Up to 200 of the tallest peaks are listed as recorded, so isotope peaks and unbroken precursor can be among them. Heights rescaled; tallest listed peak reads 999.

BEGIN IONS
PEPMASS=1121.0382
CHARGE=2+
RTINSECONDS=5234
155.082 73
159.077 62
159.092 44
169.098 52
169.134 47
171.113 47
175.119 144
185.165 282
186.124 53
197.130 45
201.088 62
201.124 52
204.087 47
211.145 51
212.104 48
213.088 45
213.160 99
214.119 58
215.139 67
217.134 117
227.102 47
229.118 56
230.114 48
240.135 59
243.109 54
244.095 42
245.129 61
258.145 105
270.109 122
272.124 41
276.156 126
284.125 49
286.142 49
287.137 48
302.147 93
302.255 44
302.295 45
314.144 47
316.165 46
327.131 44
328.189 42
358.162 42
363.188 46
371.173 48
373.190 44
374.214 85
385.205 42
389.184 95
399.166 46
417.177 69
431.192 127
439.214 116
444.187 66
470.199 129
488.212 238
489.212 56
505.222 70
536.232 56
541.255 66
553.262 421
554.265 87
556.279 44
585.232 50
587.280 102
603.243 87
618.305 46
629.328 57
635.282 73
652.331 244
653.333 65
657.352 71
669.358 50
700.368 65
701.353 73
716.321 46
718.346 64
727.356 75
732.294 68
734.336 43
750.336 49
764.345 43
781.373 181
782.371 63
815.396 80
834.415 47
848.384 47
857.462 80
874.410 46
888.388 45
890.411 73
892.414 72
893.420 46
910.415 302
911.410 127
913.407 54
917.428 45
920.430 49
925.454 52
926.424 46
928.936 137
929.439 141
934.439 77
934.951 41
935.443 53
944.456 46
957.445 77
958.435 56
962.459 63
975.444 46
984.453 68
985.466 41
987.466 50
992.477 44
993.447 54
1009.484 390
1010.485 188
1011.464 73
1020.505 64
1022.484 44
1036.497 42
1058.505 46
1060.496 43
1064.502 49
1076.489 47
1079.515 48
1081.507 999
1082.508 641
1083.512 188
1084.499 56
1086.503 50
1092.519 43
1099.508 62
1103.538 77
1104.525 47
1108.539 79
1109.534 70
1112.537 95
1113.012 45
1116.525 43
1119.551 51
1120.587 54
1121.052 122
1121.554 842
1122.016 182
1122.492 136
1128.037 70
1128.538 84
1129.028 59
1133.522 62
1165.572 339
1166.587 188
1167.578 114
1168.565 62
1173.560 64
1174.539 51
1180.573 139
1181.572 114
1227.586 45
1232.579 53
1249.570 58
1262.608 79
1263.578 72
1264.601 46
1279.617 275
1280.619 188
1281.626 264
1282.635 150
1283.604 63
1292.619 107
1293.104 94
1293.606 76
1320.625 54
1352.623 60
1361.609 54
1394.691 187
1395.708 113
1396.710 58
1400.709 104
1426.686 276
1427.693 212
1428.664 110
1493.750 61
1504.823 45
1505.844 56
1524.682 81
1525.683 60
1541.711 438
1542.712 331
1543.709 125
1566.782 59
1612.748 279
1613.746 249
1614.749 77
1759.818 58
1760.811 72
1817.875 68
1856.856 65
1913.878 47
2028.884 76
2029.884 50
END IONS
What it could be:
1. VIDGPFADFNGVVEEVNYEK (prob. 0.99)
Calculated mass: 2240.0637 Da
Bonds covered: 17 of 19
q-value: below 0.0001
Order not fixed by the main ion series: V1-I2, E19-K20
Peak annotations: [(276.156, "y2+"), (439.214, "y3+"), (553.262, "y4+"), (652.331, "y5+"), (781.373, "y6+"), (910.415, "y7+"), (1009.484, "y8+"), (1108.539, "y9+"), (1165.572, "y10+"), (1279.617, "y11+"), (1426.686, "y12+"), (1541.711, "y13+"), (1612.748, "y14+"), (1759.818, "y15+"), (1856.856, "y16+"), (928.936, "y16++"), (1913.878, "y17+"), (957.445, "y17++"), (213.160, "b2+"), (328.189, "b3+"), (385.205, "b4+"), (629.328, "b6+"), (700.368, "b7+"), (815.396, "b8+"), (962.459, "b9+"), (1076.489, "b10+"), (1133.522, "b11+"), (1232.579, "b12+"), (258.145, "y2-H2O+"), (536.232, "y4-NH3+"), (764.345, "y6-NH3+"), (892.414, "y7-H2O+"), (1262.608, "y11-NH3+"), (1524.682, "y13-NH3+"), (920.430, "y16-NH3++"), (944.456, "b9-H2O+"), (1058.505, "b10-H2O+"), (185.165, "a2+"), (1112.537, "parent-NH3++"), (155.082, "int. GP"), (186.124, "int. VN-CO"), (201.124, "int. ID-CO"), (214.119, "int. VN"), (217.134, "int. PF-CO"), (229.118, "int. ID"), (245.129, "int. PF"), (270.109, "int. DGP"), (286.142, "int. IDG"), (316.165, "int. PFA"), (358.162, "int. VEE"), (373.190, "int. GPFA"), (417.177, "int. DGPF"), (431.192, "int. PFAD"), (554.265, "y4+ M+1"), (653.333, "y5+ M+1"), (782.371, "y6+ M+1"), (893.420, "y7-H2O+ M+1"), (929.439, "y16++ M+1"), (1010.485, "y8+ M+1"), (1109.534, "y9+ M+1"), (1280.619, "y11+ M+1"), (1281.626, "y11+ M+2"), (1282.635, "y11+ M+3"), (1427.693, "y12+ M+1"), (1525.683, "y13-NH3+ M+1"), (1542.712, "y13+ M+1"), (1543.709, "y13+ M+2"), (1613.746, "y14+ M+1"), (1614.749, "y14+ M+2"), (1760.811, "y15+ M+1")]

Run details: Proteolytic enzyme: trypsin. Acquisition details: instrument Q Exactive HF-X, fragmentation HCD.